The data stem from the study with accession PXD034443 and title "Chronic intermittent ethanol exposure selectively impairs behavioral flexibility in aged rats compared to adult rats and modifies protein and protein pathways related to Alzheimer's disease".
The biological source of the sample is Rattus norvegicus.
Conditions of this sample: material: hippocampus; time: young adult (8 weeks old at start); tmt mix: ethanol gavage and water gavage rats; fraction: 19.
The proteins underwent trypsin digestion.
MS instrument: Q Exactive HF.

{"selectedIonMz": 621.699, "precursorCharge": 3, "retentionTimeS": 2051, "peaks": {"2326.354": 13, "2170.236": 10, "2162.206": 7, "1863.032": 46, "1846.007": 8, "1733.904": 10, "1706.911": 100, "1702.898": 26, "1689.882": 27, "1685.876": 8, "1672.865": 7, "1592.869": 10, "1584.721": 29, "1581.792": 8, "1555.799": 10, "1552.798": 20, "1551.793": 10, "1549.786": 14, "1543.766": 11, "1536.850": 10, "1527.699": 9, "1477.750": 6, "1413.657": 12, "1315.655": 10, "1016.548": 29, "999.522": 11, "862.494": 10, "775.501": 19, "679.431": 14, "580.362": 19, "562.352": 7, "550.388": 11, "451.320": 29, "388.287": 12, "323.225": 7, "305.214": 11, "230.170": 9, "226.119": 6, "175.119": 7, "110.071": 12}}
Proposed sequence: K[TMTpro]GSAVDPEPQVK[TMTpro] (leaning, 80%) or [TMTpro]-KGSAVDPEPQVK[TMTpro] (doubtful, 5%)
Protein match: Heterochromatin protein 1-binding protein 3 (Hp1bp3, Q6P747)
Species: Rattus norvegicus
Observed mass: 1862.075 Da
Peak identities (top candidate): 305.214 [cleaved tag] | 451.320 [y1] | 550.388 [y2] | 775.501 [y4] | 862.494 [b6]